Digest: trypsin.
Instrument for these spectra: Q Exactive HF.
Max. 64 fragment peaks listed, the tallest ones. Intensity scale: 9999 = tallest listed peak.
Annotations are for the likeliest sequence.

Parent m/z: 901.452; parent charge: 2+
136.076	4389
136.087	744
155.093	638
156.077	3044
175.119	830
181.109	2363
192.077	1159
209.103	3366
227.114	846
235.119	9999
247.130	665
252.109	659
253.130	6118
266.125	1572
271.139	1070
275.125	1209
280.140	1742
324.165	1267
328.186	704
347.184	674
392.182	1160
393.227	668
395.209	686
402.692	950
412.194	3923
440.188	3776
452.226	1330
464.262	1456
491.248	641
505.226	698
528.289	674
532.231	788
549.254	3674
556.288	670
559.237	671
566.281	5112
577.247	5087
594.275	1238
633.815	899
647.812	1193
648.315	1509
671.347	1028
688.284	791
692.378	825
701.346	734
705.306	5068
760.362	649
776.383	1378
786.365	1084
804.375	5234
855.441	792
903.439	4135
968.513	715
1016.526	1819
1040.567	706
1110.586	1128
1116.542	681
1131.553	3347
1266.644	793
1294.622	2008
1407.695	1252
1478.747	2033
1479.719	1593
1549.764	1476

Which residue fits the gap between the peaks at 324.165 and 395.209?
It works out to 71.044, which fits alanine (A) (residue mass 71.037).

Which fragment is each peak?
253.130 y2 +HP, 324.165 y3 +A, 395.209 y4 +A, 671.347 y6 +YL, 786.365 y7 +D, 440.188 b4, 577.247 b5 +H, 705.306 b6 +Q, 804.375 b7 +V, 903.439 b8 +V, 452.226 b8(2+), 1016.526 b9 +I, 1131.553 b10 +D, 566.281 b10(2+), 1294.622 b11 +Y, 647.812 b11(2+), 1407.695 b12 +L, 1478.747 b13 +A, 1549.764 b14 +A, 235.119 y2-18, 559.237 b5-18, 688.284 b6-17, 412.194 a4, 549.254 a5, 776.383 a7, 181.109 internal-AH-28, 209.103 internal-AH, 247.130 internal-HH-28, 252.109 internal-NH, 266.125 internal-HQ, 275.125 internal-HH, 280.140 internal-AAH, 328.186 internal-VID, 392.182 internal-IDY, 393.227 internal-LAAH, 464.262 internal-HQVV, 491.248 internal-VIDY, 136.076 imm Y, 648.315 b11(2+) M+1

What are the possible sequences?
TSNHHQVVIDYLAAHP - firm, 99%

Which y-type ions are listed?
y2, y3, y4, y6 and y7.

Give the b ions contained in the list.
b4, b5, b6, b7, b8, b9, b10, b11, b12, b13 and b14.

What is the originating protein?
thioredoxin-dependent peroxiredoxin (bcp, B4EY80, Proteus mirabilis), residues 141 to 156.